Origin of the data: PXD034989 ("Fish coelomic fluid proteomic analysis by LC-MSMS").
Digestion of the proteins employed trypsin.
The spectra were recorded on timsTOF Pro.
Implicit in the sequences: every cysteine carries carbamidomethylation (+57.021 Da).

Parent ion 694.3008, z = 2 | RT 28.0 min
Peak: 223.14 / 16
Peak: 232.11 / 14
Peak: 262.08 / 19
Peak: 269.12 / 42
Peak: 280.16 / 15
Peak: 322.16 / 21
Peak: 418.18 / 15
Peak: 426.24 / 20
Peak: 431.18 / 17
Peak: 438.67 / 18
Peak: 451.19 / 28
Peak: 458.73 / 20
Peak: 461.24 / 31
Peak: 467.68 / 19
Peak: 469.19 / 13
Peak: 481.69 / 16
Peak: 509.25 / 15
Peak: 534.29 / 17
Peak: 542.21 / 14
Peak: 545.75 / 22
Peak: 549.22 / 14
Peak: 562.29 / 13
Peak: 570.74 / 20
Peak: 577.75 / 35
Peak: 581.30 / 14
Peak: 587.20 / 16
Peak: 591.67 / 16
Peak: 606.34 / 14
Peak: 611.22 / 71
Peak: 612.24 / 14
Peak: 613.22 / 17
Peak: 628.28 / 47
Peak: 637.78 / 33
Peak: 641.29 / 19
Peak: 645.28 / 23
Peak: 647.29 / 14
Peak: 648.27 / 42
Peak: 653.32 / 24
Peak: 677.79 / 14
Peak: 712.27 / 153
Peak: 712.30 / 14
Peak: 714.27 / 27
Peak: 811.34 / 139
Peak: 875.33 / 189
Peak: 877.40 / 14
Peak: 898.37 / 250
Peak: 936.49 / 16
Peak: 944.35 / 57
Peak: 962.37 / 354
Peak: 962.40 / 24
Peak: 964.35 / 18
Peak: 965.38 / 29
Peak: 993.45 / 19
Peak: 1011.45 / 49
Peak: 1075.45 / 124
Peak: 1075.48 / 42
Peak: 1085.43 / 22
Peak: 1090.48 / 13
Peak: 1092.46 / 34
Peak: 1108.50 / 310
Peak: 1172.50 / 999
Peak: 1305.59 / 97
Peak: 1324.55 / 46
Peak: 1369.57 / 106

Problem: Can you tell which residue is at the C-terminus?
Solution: R = arginine.

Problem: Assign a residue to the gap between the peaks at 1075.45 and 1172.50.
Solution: The match is proline (P): gap 97.05, residue mass 97.05.

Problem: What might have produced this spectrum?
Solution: NTPLSYTCEM(+15.99)R
Confidence: confident, 99%
Lower-ranked matches: n/a

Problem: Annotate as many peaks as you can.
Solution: {"262.08": "int(TC)", "451.19": "y3", "461.24": "int(PLSY)", "481.69": "y7++", "562.29": "int(PLSYT)", "577.75": "y9-H2O++", "611.22": "y4", "628.28": "y10-H2O++", "648.27": "y5-CH4SO", "712.27": "y5", "811.34": "y6-CH4SO", "875.33": "y6", "898.37": "y7-CH4SO", "944.35": "y7-H2O", "962.37": "y7", "1011.45": "y8-CH4SO", "1075.45": "y8", "1108.50": "y9-CH4SO", "1172.50": "y9"}

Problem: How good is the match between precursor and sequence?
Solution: Referenced to the computed m/z of 694.3027, the error is -2.7 ppm.